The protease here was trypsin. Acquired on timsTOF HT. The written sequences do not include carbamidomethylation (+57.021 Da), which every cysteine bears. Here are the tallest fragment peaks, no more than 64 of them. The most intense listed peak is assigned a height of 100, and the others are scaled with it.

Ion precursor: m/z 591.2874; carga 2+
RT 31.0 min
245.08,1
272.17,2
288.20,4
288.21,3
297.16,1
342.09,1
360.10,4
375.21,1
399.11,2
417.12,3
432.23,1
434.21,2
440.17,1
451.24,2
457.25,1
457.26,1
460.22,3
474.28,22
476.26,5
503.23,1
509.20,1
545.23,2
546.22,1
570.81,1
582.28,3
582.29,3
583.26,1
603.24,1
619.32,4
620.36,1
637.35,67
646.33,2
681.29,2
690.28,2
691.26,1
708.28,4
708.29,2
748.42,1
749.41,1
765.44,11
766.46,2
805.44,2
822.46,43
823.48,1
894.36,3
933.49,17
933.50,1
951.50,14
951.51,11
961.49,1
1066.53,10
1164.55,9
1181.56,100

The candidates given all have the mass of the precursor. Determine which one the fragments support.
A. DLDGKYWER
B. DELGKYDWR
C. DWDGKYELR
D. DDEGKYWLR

Candidate D: DDEGKYWLR.

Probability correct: 0.99
Peak annotations: 1181.56 [precursor], 637.35 [y4], 822.46 [y6], 474.28 [y3], 933.49 [y7-H2O], 951.50 [y7], 765.44 [y5], 1066.53 [y8], 476.26 [y7 2+], 360.10 [b3], 288.20 [y2], 582.28 [precursor-H2O 2+], 894.36 [b7], 417.12 [b4], 690.28 [b6-H2O], 545.23 [b5], 708.29 [b6], 805.44 [y6-NH3], 399.11 [b4-H2O], 342.09 [b3-H2O], 748.42 [y5-NH3], 457.25 [y3-NH3], 691.26 [b6-NH3], 245.08 [int DE]